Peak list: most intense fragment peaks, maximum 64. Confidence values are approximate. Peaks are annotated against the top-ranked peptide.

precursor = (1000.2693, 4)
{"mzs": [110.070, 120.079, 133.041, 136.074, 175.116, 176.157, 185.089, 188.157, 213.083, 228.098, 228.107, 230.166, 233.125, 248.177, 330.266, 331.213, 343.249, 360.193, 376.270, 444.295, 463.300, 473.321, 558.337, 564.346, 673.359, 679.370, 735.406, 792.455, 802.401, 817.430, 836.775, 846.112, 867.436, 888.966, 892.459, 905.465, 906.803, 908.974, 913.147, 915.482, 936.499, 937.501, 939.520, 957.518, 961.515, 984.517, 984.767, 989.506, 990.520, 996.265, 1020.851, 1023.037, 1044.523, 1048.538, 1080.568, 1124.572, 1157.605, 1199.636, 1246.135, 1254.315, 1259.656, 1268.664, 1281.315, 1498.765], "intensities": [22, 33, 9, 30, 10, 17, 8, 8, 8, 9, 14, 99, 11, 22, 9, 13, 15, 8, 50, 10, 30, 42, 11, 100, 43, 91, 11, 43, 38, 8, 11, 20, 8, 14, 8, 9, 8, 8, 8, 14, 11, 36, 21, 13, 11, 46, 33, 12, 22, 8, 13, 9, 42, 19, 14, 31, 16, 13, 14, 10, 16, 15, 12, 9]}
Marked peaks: 120.079 -> imm(F); 136.074 -> imm(Y); 185.089 -> SP internal; 230.166 -> tag ion; 331.213 -> b1; 376.270 -> y1; 444.295 -> b2; 463.300 -> y2; 558.337 -> b3; 564.346 -> y3; 673.359 -> b4; 679.370 -> y4; 792.455 -> y5; 802.401 -> b5; 915.482 -> b6; 939.520 -> y6; 1044.523 -> b7; 1157.605 -> b8; 1199.636 -> y8
Likeliest peptide: (tmt)-TLNDELEIIEGM(ox)K(tmt)FDRGYISPYFIN(deam)TSK(tmt)
How sure: near certain
Runners-up: none close
Formula: C173[13C]12H288N37[15N]3O55S; Calculated mass: 3997.1003 Da; Intensity explained: 51%; Source protein: 60 kDa heat shock protein, mitochondrial (Hspd1, P63038); Protein positions: 206-233; Precursor neutral mass: 3997.048 Da; Stretches of unproven order: I9-S20, P21-Y22

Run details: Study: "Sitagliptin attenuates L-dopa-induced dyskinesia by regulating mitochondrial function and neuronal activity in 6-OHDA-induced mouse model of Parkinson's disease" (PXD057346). Sample organism: Mus musculus. Sample conditions: run type: fraction series; material: striatum; mixed conditions: vehicle + L-dopa and sitagliptin + L-dopa; fraction: fraction 09. Proteins were proteolysed with trypsin. Instrument = Orbitrap Exploris 240; fragmentation = HCD.